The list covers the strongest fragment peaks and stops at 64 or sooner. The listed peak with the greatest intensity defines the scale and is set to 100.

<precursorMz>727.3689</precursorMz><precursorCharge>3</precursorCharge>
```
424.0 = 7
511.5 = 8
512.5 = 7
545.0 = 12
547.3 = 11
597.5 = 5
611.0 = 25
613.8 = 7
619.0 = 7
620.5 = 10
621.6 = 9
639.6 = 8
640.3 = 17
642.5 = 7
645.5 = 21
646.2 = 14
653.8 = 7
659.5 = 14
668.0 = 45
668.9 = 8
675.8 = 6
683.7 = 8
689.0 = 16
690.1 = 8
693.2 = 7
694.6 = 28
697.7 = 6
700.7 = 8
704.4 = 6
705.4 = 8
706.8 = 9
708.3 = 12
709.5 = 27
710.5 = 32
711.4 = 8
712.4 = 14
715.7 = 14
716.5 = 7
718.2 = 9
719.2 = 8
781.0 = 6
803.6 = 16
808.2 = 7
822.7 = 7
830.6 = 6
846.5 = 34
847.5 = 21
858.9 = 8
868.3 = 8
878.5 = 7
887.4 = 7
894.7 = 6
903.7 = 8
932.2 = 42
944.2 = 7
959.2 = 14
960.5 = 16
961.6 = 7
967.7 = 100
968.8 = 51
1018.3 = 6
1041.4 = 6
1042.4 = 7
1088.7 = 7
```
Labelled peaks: y5 = 620.5; y7 +PE = 846.5; y8 +N = 960.5; y9 +Q = 1088.7; y9 2+ = 545.0; y14 2+ = 803.6; y16 2+ +AE = 903.7; y17 2+ +G = 932.2; y18 2+ +A = 967.7; y19 2+ +F = 1041.4; b7 = 712.4; b10 2+ +THA = 511.5; b12 2+ +AQ = 611.0; b13 2+ +N = 668.0; b15 2+ +PE = 781.0; b16 2+ +V = 830.6; b18 2+ +LN = 944.2; y7 isotope = 847.5; y8 isotope = 961.6
Hits:
1. VFAGAEHTHAAQNPEVLNFK [99%]
Mods: none
Formula: C98H146N28O29
Matched intensity: 44%
Source protein: Large ribosomal subunit protein uL13 (rplM, Q18CJ1)
Position in protein: 124-143
Species: Clostridioides difficile

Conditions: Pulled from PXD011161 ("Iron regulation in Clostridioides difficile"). The origin of the sample is Clostridioides difficile 050-P50-2011. The sample: material: cells (cytoplasmic proteome); genotype: wild type; treatment: low iron; dose: 0.2 µM iron; time: exponential growth phase; medium: Clostridium difficile minimal medium (CDMM). Proteins were subjected to digestion with trypsin. Fragment spectra were generated by CID and measured on LTQ Orbitrap Elite. Expect fragment mass errors of up to 0.5 m/z.